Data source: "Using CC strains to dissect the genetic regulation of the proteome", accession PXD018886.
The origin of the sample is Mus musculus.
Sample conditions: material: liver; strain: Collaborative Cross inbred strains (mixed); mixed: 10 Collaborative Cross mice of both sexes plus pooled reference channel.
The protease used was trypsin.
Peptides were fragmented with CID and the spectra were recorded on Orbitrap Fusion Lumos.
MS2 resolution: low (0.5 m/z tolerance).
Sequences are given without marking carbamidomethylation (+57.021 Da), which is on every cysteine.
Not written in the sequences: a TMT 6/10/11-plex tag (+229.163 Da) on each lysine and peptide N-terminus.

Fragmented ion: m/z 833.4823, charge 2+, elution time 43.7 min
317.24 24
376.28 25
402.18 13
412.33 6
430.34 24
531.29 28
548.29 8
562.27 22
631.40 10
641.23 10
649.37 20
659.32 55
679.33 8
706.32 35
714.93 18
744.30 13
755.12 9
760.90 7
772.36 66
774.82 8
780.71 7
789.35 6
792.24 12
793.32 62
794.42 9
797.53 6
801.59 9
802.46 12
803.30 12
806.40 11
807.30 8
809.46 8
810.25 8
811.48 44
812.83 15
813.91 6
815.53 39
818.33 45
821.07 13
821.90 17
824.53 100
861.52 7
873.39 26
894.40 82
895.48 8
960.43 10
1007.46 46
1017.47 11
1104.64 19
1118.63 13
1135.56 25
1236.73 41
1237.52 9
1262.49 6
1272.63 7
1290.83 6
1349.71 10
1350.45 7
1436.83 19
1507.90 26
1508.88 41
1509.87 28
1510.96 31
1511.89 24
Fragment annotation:
| m/z | ion |
|---|---|
| 317.24 | b1 |
| 376.28 | y1 |
| 402.18 | a2 |
| 412.33 | b2-H2O |
| 430.34 | b2 |
| 531.29 | b3 |
| 562.27 | y2 |
| 631.40 | a4 or y3-H2O |
| 641.23 | b4-H2O |
| 649.37 | y3 |
| 659.32 | b4 |
| 706.32 | y4 |
| 772.36 | b5 |
| 793.32 | y5 |
| 794.42 | y5 isotope |
| 824.53 | precursor-H2O(2+) |
| 873.39 | b6 |
| 894.40 | y6 |
| 895.48 | y6 isotope |
| 960.43 | b7 |
| 1007.46 | y7 |
| 1017.47 | b8 |
| 1104.64 | b9 |
| 1118.63 | y8-NH3 |
| 1135.56 | y8 |
| 1236.73 | y9 |
| 1272.63 | b10-H2O |
| 1349.71 | y10 |
Hits:
1) SITQLTSGSWK [99%]
Modified residues: only the fixed ones | Elemental formula: C69[13C]8H126N16[15N]2O22 | Theoretical neutral mass: 1664.9503 Da | Precursor mass error: -0.2 ppm | Cleavages seen: 10 of 10 | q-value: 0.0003 | Protein: Alkylglycerol monooxygenase (Agmo, Q8BS35) | Organism: Mus musculus | Order taken from the database: none